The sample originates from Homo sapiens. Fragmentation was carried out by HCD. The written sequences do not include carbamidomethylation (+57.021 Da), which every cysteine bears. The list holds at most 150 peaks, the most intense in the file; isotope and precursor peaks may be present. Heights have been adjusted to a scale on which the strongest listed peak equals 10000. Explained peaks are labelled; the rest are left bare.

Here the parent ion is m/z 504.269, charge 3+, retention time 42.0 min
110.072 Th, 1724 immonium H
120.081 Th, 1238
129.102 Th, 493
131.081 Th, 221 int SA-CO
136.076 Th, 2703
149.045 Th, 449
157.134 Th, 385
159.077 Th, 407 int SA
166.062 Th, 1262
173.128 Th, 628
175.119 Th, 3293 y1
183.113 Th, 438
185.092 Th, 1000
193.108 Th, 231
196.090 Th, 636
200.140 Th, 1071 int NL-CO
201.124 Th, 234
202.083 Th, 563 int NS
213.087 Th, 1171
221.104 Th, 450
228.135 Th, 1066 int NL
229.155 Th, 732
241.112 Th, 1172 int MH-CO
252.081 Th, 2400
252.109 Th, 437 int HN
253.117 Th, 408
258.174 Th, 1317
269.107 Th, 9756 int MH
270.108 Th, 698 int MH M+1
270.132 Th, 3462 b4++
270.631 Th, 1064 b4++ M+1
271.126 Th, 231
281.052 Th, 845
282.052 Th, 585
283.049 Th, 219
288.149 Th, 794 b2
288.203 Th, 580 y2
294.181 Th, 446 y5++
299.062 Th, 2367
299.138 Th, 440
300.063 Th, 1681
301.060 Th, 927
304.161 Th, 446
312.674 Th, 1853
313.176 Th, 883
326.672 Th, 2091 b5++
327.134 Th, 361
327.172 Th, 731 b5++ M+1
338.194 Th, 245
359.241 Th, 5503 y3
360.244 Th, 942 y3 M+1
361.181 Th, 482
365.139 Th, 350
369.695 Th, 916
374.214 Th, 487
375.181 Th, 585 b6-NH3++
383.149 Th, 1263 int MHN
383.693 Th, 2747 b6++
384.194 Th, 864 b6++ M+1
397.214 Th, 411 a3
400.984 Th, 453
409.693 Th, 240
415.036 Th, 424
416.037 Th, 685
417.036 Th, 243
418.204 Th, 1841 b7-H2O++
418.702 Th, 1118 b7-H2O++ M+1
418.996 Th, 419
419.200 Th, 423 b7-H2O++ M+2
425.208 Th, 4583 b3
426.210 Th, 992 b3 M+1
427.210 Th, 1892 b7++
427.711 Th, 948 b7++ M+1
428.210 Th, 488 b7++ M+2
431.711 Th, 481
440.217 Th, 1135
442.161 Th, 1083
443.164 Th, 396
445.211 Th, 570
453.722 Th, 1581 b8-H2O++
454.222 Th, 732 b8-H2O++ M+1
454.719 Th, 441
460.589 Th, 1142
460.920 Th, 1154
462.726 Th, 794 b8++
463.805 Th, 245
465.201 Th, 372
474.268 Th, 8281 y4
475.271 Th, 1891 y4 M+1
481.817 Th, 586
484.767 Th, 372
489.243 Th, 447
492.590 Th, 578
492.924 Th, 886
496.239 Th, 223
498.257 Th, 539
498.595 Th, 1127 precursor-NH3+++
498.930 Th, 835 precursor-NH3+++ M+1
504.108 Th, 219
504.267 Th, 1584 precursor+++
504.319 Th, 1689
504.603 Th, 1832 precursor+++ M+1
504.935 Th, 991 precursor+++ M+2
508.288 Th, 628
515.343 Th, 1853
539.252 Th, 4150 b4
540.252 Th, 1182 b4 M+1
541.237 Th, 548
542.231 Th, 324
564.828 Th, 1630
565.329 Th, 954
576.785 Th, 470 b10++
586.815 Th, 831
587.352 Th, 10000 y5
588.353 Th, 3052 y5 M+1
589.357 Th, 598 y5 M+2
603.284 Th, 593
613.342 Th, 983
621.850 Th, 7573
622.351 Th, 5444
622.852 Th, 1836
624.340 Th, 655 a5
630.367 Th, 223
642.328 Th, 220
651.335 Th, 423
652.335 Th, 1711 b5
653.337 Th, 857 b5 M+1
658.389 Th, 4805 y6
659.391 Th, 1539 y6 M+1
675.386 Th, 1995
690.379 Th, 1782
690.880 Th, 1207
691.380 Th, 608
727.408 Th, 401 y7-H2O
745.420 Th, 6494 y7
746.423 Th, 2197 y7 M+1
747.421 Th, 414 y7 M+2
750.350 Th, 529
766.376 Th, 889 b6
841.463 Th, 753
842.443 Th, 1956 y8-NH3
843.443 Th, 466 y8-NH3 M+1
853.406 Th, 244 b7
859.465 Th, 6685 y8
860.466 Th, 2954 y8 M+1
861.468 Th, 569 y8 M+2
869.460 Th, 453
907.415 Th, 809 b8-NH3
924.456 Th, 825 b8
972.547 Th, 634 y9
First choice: RMHNLNSALDALR
Posterior probability: 0.99
PTMs: none
Share of listed intensity explained: 63%
Cleavages seen: 11 of 12
Protein: Neurogenin-3 (NEUROG3, Q9Y4Z2)
Protein positions: 95-107
Organism: Homo sapiens
Measured neutral mass: 1509.785 Da
Order taken from the database: R1-M2